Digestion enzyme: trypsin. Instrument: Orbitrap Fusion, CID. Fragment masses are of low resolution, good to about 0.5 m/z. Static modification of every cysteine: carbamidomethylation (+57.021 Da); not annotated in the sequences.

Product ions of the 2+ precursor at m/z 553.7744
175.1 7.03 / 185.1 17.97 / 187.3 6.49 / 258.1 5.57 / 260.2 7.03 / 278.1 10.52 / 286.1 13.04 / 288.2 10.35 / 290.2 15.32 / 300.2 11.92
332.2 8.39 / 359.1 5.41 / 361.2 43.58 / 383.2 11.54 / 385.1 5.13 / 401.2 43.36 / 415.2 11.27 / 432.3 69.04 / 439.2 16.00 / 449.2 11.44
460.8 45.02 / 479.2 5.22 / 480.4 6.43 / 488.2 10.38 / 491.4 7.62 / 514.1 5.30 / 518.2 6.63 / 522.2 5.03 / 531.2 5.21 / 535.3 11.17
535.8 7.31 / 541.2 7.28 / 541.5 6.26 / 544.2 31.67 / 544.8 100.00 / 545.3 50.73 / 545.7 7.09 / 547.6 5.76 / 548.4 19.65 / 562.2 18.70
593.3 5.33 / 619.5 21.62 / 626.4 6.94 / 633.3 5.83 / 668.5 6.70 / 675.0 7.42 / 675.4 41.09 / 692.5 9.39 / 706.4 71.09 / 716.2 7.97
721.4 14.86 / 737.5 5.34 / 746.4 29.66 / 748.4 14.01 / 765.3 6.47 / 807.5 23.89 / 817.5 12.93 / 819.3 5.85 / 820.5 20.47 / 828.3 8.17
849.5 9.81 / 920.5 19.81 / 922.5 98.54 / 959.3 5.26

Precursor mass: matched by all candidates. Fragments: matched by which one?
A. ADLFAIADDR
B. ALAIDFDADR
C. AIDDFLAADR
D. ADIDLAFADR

Choice C, AIDDFLAADR.

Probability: 0.99
Peak assignments: y1 at 175.1; y2 at 290.2; y3 at 361.2; y4 at 432.3; y5 at 545.3; y6 at 692.5; y7 at 807.5; y8 at 922.5; b2 at 185.1; b3 at 300.2; b4 at 415.2; b5 at 562.2; b6 at 675.4; b7 at 746.4; b8 at 817.5; precursor-H2O++ at 544.8